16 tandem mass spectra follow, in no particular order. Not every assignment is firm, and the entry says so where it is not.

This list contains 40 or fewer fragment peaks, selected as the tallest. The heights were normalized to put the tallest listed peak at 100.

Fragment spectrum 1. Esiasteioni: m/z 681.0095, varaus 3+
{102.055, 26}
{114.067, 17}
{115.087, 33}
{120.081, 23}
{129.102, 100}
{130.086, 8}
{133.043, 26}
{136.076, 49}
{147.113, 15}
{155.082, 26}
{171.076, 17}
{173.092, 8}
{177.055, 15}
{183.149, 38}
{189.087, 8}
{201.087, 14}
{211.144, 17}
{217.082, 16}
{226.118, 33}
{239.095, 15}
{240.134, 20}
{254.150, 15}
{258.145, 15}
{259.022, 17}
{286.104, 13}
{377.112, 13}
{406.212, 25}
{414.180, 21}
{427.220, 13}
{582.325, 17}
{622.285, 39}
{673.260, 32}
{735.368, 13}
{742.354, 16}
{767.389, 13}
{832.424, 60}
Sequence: AEKPGVC(cam)PQLEPITDC(cam)VK
Chance of being right: 90%
Modified residues: carbamidomethylation on C7 and carbamidomethylation on C16
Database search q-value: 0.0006
Marked peaks: y1 +K at 147.11, y3 +C(cam)V at 406.21, y5 +TD at 622.29, y6 +I at 735.37, y7 +P at 832.42, b2 +AE at 201.09, b6 at 582.33, b7 +C(cam) at 742.35, y1-H2O at 129.10, y1-NH3 at 130.09, a2 at 173.09, int(PGV) at 254.15, int(TDC(cam)) at 377.11, int(PGVC(cam)) at 414.18, int(PITD) at 427.22, immonium E at 102.06, immonium C(cam) at 133.04

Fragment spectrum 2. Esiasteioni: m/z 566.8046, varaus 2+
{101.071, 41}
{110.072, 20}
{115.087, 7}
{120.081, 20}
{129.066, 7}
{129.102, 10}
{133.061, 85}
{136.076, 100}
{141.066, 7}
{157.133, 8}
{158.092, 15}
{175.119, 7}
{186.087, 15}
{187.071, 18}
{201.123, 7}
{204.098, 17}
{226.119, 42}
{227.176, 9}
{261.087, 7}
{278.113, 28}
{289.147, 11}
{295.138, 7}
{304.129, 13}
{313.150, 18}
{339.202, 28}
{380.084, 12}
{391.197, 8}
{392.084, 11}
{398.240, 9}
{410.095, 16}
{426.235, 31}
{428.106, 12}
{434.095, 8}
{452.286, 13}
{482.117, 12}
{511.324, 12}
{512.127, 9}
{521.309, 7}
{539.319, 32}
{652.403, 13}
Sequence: SPQLLIYNAN
Chance of being right: 99%
Modified residues: none
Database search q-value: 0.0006
Marked peaks: y1 +N at 133.06, y2 +A at 204.10, b3 +SPQ at 313.15, b4 +L at 426.24, b5 +L at 539.32, b6 +I at 652.40, y2-H2O at 186.09, y2-NH3 at 187.07, b3-H2O at 295.14, b5-H2O at 521.31, a4 at 398.24, a5 at 511.32, int(PQ) at 226.12, int(LL) at 227.18, int(YN) at 278.11, int(PQL) at 339.20, int(IYN) at 391.20, int(PQLL) at 452.29, immonium Q at 101.07, immonium Y at 136.08

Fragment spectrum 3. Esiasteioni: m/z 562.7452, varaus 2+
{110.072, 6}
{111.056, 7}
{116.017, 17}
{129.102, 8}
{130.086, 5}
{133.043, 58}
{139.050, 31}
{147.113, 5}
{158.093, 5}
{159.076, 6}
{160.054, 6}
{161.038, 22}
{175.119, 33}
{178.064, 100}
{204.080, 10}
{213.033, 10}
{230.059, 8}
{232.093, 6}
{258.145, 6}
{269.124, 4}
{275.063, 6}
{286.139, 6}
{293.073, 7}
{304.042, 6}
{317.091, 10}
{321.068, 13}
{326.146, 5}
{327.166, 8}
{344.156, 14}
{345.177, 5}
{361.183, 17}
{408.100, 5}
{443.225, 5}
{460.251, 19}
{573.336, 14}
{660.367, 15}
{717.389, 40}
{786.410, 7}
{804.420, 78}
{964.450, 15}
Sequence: C(cam)C(cam)SGSLVE(cam)R
Chance of being right: 90%
Modified residues: carbamidomethylation on C1, carbamidomethylation on C2 and carbamidomethylation on E8
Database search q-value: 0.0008
Marked peaks: y1 +R at 175.12, y2 +E(cam) at 361.18, y3 +V at 460.25, y4 +L at 573.34, y5 +S at 660.37, y6 +G at 717.39, y7 +S at 804.42, y8 +C(cam) at 964.45, b2 +C(cam)C(cam) at 321.07, b3 +S at 408.10, y1-NH3 at 158.09, y2-NH3 at 344.16, y3-NH3 at 443.23, y7-H2O at 786.41, a1 at 133.04, a2 at 293.07, int(SGS) at 232.09, int(GSL) at 258.15, int(VE(cam)) at 286.14, int(SGSL) at 345.18

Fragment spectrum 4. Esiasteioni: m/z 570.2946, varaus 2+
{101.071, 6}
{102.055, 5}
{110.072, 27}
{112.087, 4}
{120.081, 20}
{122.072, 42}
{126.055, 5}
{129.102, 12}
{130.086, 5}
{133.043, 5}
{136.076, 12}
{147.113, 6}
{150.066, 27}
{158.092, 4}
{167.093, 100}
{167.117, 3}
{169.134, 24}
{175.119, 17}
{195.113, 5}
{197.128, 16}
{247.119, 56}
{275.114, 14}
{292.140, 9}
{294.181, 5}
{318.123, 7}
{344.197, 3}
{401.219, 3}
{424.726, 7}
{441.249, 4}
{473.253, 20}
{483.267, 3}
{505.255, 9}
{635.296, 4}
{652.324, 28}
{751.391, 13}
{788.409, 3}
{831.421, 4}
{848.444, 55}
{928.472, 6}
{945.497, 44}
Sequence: H(cam)PPVFGLC(cam)R
Chance of being right: 50%
Lower-ranked matches: (cam)-HPPVFGLC(cam)R (prob. 40%)
Too few site-determining ions to place the modification firmly.
Marked peaks for the first candidate: y1 +R at 175.12, y4 +GLC(cam) at 505.26, y5 +F at 652.32, y6 +V at 751.39, y7 +P at 848.44, y7++ at 424.73, y8 +P at 945.50, y8++ at 473.25, b2 +H(cam)P at 292.14, y1-NH3 at 158.09, y2-NH3 at 318.12, y5-NH3 at 635.30, y7-NH3 at 831.42, y8-NH3 at 928.47, a1 at 167.09, int(PP-CO) at 167.12, int(PV-CO) at 169.13, int(PP) at 195.11, int(PV) at 197.13, int(PPV) at 294.18, int(PVF) at 344.20, int(PVFG) at 401.22, int(PPVF) at 441.25, immonium H at 110.07, immonium R-NH3 at 112.09, immonium F at 120.08, immonium C(cam) at 133.04

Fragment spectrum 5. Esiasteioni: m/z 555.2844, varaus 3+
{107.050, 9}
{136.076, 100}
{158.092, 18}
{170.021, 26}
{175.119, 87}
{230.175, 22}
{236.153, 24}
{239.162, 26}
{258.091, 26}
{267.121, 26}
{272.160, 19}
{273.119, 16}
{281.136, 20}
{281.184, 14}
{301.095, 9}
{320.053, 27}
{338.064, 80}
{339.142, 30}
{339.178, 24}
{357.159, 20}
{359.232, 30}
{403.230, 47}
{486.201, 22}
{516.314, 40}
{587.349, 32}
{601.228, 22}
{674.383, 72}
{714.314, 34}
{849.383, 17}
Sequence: LPC(cam)VEDYLSAILN(deam)R
Chance of being right: 90%
Modified residues: carbamidomethylation on C3 and deamidation on N13
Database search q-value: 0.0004
Marked peaks: y1 +R at 175.12, y3 +LN(deam) at 403.23, y4 +I at 516.31, y5 +A at 587.35, y6 +S at 674.38, b6 at 714.31, y1-NH3 at 158.09, y2-NH3 at 273.12, int(PC(cam)) at 258.09, int(LSA) at 272.16, int(PC(cam)V) at 357.16, int(PC(cam)VE) at 486.20, int(PC(cam)VED) at 601.23, immonium Y at 136.08

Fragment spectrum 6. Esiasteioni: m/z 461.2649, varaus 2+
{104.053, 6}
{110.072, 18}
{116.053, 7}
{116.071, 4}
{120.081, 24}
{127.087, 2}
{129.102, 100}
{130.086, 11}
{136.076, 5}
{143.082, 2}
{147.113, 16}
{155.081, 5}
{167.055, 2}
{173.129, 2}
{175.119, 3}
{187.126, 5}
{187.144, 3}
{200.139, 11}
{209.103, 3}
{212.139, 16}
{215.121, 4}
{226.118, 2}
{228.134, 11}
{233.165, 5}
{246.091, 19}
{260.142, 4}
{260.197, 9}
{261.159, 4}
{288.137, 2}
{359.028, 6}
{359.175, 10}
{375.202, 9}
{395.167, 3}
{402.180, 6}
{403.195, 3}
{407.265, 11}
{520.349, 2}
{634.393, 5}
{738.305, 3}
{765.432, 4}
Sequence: (cam)-VMNIFLK
Chance of being right: 90%
Modified residues: carbamidomethylation on the N-terminus
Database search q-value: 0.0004
Marked peaks: y1 +K at 147.11, y2 +L at 260.20, y3 +F at 407.27, y4 +I at 520.35, y5 +N at 634.39, y6 +M at 765.43, b2 +(cam)-VM at 288.14, b3 +N at 402.18, y1-NH3 at 130.09, a1 at 129.10, a2 at 260.14, int(NI-CO) at 200.14, int(NI) at 228.13, int(IF-CO) at 233.17, int(MN) at 246.09, int(IF) at 261.16, int(MNI) at 359.18, int(NIF) at 375.20, immonium M at 104.05, immonium F at 120.08

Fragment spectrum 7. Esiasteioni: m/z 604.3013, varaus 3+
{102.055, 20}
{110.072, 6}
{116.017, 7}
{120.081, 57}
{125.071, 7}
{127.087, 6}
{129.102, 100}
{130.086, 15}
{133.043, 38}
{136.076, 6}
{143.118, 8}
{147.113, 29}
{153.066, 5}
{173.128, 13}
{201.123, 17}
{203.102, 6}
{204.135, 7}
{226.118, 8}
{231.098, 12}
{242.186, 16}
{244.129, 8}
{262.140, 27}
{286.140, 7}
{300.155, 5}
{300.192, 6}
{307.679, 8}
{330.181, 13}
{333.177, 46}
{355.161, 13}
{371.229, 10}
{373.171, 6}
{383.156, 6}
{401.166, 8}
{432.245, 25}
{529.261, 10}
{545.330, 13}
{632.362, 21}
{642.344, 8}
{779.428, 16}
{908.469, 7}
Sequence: IKEN(deam)GVC(cam)TEFSLVADK
Chance of being right: 95%
Modified residues: deamidation on N4 and carbamidomethylation on C7
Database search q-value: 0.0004
Marked peaks: y1 +K at 147.11, y2 +D at 262.14, y3 +A at 333.18, y4 +V at 432.25, y5 +L at 545.33, y6 +S at 632.36, y7 +F at 779.43, y8 +E at 908.47, b2 +IK at 242.19, b3 +E at 371.23, b6 +N(deam)GV at 642.34, y1-H2O at 129.10, y1-NH3 at 130.09, y2-H2O at 244.13, y6-H2O++ at 307.68, int(SL-CO) at 173.13, int(SL) at 201.12, int(TE-CO) at 203.10, int(TE) at 231.10, int(VAD) at 286.14, int(SLV) at 300.19, int(KEN(deam)-H2O) at 355.16, int(KEN(deam)) at 373.17, int(EN(deam)GV) at 401.17, immonium E at 102.06, immonium F at 120.08, immonium C(cam) at 133.04

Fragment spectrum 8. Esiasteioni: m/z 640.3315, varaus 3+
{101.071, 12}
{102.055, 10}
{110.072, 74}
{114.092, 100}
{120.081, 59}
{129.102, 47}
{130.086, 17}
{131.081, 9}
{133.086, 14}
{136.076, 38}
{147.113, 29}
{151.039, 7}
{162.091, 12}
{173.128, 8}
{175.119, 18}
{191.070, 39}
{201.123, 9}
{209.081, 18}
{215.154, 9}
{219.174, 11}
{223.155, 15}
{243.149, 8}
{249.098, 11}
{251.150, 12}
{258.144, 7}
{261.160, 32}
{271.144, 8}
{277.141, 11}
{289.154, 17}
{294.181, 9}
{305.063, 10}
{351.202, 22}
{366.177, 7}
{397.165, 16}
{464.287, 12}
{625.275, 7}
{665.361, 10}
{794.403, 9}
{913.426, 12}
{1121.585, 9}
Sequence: (ac)-VFMQHIDVLENSLGFK
Chance of being right: 90%
Modified residues: acetylation on the N-terminus
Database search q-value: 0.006
Marked peaks: y1 +K at 147.11, y2 +F at 294.18, y3 +G at 351.20, y4 +L at 464.29, y6 +NS at 665.36, y7 +E at 794.40, y10 +DVL at 1121.59, b2 +(ac)-VF at 289.15, b7 at 913.43, y1-H2O at 129.10, y1-NH3 at 130.09, b2-H2O at 271.14, a1 at 114.09, a2 at 261.16, int(SL-CO) at 173.13, int(SL) at 201.12, int(HI-CO) at 223.16, int(HI) at 251.15, int(SLG) at 258.14, int(HID) at 366.18, int(MQH) at 397.17, immonium Q at 101.07, immonium E at 102.06, immonium H at 110.07, immonium F at 120.08

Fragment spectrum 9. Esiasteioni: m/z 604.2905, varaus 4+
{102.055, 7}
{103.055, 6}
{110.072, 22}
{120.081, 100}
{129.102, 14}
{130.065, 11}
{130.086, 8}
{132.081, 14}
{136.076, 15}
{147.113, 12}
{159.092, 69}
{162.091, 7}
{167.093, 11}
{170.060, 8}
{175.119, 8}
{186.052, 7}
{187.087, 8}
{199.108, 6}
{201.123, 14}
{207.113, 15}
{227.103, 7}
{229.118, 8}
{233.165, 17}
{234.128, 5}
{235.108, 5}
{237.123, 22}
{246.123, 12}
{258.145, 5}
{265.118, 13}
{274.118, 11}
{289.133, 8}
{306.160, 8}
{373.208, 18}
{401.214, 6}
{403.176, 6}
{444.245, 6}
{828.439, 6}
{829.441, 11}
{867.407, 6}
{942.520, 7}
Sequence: FSWFIDDVEVH(cam)TAQTHAPEK
Chance of being right: 15%
Lower-ranked matches: FSWFIDDVEVHTAQTH(cam)APEK (prob. 15%)
Too few site-determining ions to place the modification firmly.
Marked peaks for the first candidate: y1 +K at 147.11, y3 +PE at 373.21, y4 +A at 444.25, y15++ at 867.41, b2 +FS at 235.11, y1-H2O at 129.10, y1-NH3 at 130.09, y2-H2O at 258.15, b3-H2O at 403.18, a2 at 207.11, int(PE-CO) at 199.11, int(ID-CO) at 201.12, int(PE) at 227.10, int(ID) at 229.12, int(SW-CO) at 246.12, int(SW) at 274.12, immonium E at 102.06, immonium H at 110.07, immonium F at 120.08, immonium W at 159.09

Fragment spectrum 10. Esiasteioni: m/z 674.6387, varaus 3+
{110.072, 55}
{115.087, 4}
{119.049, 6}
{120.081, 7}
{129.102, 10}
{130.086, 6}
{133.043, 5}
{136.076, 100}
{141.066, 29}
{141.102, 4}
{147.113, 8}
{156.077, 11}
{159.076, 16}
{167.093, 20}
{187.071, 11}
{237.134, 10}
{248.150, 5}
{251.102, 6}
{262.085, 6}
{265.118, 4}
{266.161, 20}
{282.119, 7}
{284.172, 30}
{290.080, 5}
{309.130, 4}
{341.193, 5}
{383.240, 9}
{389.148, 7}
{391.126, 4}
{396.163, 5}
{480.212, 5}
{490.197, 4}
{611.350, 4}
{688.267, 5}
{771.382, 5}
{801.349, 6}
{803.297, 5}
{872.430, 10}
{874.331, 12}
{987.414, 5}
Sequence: ADYESH(cam)NLYTC(cam)EVVHK
Chance of being right: 50%
Lower-ranked matches: ADYE(cam)SHNLYTC(cam)EVVHK (prob. 15%); (cam)-ADYESHNLYTC(cam)EVVHK (prob. 10%)
Too few site-determining ions to place the modification firmly.
Marked peaks for the first candidate: y1 +K at 147.11, y2 +H at 284.17, y3 +V at 383.24, y5 +EV at 611.35, y6 +C(cam) at 771.38, y7 +T at 872.43, b2 +AD at 187.07, b7 at 874.33, b8 +L at 987.41, y1-H2O at 129.10, y1-NH3 at 130.09, y2-H2O at 266.16, a2 at 159.08, int(VH) at 237.13, int(TC(cam)) at 262.09, int(YT) at 265.12, int(SH(cam)) at 282.12, int(C(cam)E) at 290.08, int(H(cam)N) at 309.13, int(C(cam)EV) at 389.15, int(TC(cam)E) at 391.13, int(SH(cam)N) at 396.16, int(TC(cam)EV) at 490.20, immonium H at 110.07, immonium C(cam) at 133.04, immonium Y at 136.08

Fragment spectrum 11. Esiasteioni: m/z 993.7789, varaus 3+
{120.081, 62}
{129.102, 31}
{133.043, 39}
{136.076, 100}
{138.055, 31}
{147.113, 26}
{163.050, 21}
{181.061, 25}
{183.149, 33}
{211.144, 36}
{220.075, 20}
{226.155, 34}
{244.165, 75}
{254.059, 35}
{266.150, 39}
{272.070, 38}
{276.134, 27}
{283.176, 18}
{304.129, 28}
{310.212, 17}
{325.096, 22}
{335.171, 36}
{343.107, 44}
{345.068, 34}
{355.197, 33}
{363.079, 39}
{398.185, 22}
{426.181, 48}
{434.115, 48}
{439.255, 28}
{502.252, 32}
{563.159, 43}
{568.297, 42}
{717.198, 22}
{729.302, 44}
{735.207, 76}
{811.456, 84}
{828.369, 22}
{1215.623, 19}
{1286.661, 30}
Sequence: (ac)-C(cam)C(cam)AEGDPPAC(cam)YGTVLAEFQPLVEEPK
Chance of being right: 40%
Marked peaks: y1 +K at 147.11, y2 +P at 244.17, y4 +EE at 502.25, y7 +PLV at 811.46, y10 +EFQ at 1215.62, y11 +A at 1286.66, b2 +(ac)-C(cam)C(cam) at 363.08, b3 +A at 434.12, b4 +E at 563.16, b6 +GD at 735.21, y1-H2O at 129.10, y2-H2O at 226.16, y3-H2O at 355.20, b2-H2O at 345.07, b6-H2O at 717.20, int(PL-CO) at 183.15, int(PL) at 211.14, int(PPA) at 266.15, int(FQ) at 276.13, int(PLV) at 310.21, int(PPAC(cam)) at 426.18, int(PLVE) at 439.26, int(PLVEE) at 568.30, immonium F at 120.08, immonium C(cam) at 133.04, immonium Y at 136.08

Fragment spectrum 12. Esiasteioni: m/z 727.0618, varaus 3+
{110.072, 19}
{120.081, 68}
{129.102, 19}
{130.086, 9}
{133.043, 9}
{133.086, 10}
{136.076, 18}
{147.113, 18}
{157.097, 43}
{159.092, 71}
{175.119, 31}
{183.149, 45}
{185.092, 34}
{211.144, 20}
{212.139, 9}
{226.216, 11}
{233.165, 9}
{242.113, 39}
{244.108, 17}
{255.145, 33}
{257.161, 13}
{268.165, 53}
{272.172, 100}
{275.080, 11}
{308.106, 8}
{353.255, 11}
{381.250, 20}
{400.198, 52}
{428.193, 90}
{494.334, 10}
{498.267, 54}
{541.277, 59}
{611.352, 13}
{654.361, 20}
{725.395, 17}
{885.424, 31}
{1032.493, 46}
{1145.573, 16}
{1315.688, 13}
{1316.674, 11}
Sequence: (+26)-SAGWIIPIGLLFC(cam)NLPEPR
Chance of being right: 90%
Modified residues: an acetaldehyde adduct on the N-terminus and carbamidomethylation on C13
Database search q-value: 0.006
Marked peaks: y1 +R at 175.12, y2 +P at 272.17, y4 +PE at 498.27, y5 +L at 611.35, y6 +N at 725.40, y7 +C(cam) at 885.42, y8 +F at 1032.49, y9 +L at 1145.57, y11 +GL at 1315.69, b2 +(+26)-SA at 185.09, b3 +G at 242.11, b4 +W at 428.19, b5 +I at 541.28, b6 +I at 654.36, y2-NH3 at 255.15, a2 at 157.10, a4 at 400.20, int(IP-CO) at 183.15, int(IP) at 211.14, int(GW) at 244.11, int(PIG) at 268.17, int(C(cam)N) at 275.08, int(FC(cam)) at 308.11, int(IPIG) at 381.25, int(PIGLL) at 494.33, immonium F at 120.08, immonium C(cam) at 133.04, immonium W at 159.09

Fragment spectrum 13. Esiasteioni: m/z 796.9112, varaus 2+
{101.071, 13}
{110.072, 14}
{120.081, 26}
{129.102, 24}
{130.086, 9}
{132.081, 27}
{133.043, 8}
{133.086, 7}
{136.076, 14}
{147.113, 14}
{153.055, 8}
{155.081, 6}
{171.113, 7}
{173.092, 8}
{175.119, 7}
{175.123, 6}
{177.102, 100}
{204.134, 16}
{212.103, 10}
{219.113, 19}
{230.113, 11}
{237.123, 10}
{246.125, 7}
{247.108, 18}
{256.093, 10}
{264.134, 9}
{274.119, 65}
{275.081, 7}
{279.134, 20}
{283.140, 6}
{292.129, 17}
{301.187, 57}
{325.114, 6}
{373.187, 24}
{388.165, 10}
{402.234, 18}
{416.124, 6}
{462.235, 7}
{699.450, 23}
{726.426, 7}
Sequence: (cam)-FSVATQIC(cam)NITPGK
Chance of being right: 40%
Marked peaks: y1 +K at 147.11, y2 +G at 204.13, y3 +P at 301.19, y4 +T at 402.23, b2 +(cam)-FS at 292.13, b4 +VA at 462.24, y1-H2O at 129.10, y1-NH3 at 130.09, b2-H2O at 274.12, b3-H2O at 373.19, a1 at 177.10, a2 at 264.13, int(PG) at 155.08, int(VA) at 171.11, int(AT) at 173.09, int(TQ-H2O) at 212.10, int(TQ) at 230.11, int(C(cam)N) at 275.08, int(IC(cam)N) at 388.17, immonium Q at 101.07, immonium F at 120.08, immonium C(cam) at 133.04

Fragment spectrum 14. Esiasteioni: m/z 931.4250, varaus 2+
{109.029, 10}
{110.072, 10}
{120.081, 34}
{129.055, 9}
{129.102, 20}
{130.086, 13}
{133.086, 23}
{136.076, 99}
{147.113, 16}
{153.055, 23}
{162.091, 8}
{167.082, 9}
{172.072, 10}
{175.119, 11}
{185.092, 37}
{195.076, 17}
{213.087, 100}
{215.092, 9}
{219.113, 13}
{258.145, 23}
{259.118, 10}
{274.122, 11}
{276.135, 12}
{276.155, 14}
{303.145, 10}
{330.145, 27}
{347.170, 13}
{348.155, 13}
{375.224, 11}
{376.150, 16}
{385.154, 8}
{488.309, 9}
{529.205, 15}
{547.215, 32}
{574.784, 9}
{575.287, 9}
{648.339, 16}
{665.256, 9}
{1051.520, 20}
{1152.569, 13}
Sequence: (+26)-EGYNGYTGAFQC(cam)LVEK
Chance of being right: 90%
Modified residues: an acetaldehyde adduct on the N-terminus and carbamidomethylation on C12
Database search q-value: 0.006
Marked peaks: y1 +K at 147.11, y2 +E at 276.16, y3 +V at 375.22, y4 +L at 488.31, y5 +C(cam) at 648.34, y9 at 1051.52, y10 +T at 1152.57, b2 +(+26)-EG at 213.09, b3 +Y at 376.15, b5 +NG at 547.22, y1-H2O at 129.10, y1-NH3 at 130.09, y2-H2O at 258.15, b2-H2O at 195.08, b5-H2O at 529.21, a2 at 185.09, a3 at 348.16, int(NG) at 172.07, int(AF) at 219.11, int(C(cam)L) at 274.12, int(FQ) at 276.14, int(AFQ) at 347.17, immonium F at 120.08, immonium Y at 136.08

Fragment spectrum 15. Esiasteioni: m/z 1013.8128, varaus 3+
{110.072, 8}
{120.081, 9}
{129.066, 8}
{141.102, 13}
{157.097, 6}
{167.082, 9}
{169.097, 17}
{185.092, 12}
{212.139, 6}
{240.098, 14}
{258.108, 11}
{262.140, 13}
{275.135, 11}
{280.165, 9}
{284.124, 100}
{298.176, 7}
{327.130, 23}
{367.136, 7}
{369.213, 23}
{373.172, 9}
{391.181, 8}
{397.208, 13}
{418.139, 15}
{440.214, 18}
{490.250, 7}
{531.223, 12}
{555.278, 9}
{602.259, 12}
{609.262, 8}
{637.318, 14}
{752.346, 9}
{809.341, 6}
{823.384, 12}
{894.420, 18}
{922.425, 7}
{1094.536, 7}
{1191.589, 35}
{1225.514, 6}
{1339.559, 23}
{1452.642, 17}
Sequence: (ac)-SQC(cam)LAEIEHDNIPADLPSIAADFVEDK
Chance of being right: 90%
Modified residues: acetylation on the N-terminus and carbamidomethylation on C3
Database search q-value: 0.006
Marked peaks: y2 +DK at 262.14, y3 +E at 391.18, y4 +V at 490.25, y5 +F at 637.32, y6 +D at 752.35, y7 +A at 823.38, y8 +A at 894.42, y10 +SI at 1094.54, y11 +P at 1191.59, b2 +(ac)-SQ at 258.11, b3 +C(cam) at 418.14, b4 +L at 531.22, b5 +A at 602.26, b10 at 1225.51, b11 +N at 1339.56, b12 +I at 1452.64, y3-H2O at 373.17, b2-H2O at 240.10, int(PA-CO) at 141.10, int(PS-CO) at 157.10, int(PS-H2O) at 167.08, int(PA) at 169.10, int(PS) at 185.09, int(LPS-H2O) at 280.17, int(PAD) at 284.12, int(LPS) at 298.18, int(HDN) at 367.14, int(PSIA) at 369.21, int(IPAD) at 397.21, int(DNIP) at 440.21, int(PSIAAD) at 555.28, immonium H at 110.07, immonium F at 120.08

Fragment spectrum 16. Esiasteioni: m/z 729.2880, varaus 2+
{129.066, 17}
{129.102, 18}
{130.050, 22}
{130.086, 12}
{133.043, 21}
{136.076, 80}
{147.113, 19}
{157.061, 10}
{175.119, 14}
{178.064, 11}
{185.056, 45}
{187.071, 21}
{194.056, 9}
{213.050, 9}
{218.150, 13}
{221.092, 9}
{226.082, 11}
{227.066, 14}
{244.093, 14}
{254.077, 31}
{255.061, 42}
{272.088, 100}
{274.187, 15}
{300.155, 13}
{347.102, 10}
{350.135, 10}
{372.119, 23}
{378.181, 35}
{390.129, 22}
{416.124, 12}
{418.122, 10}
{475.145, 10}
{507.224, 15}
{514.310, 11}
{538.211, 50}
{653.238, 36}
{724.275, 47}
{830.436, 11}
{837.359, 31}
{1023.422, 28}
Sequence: (ac)-DNYGELADC(cam)C(cam)AK
Chance of being right: 40%
Marked peaks: y1 +K at 147.11, y2 +A at 218.15, y3 +C(cam) at 378.18, y4 +C(cam) at 538.21, y5 +D at 653.24, y6 +A at 724.28, y7 +L at 837.36, y9 +GE at 1023.42, b2 +(ac)-DN at 272.09, y1-H2O at 129.10, y1-NH3 at 130.09, b2-H2O at 254.08, b2-NH3 at 255.06, b3-NH3 at 418.12, b4-NH3 at 475.15, a1 at 130.05, a2 at 244.09, int(GE) at 187.07, int(YG) at 221.09, int(GEL) at 300.16, int(ADC(cam)) at 347.10, int(YGE) at 350.14, immonium C(cam) at 133.04, immonium Y at 136.08

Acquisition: Taxon: Rattus norvegicus. The peptides result from digestion with trypsin.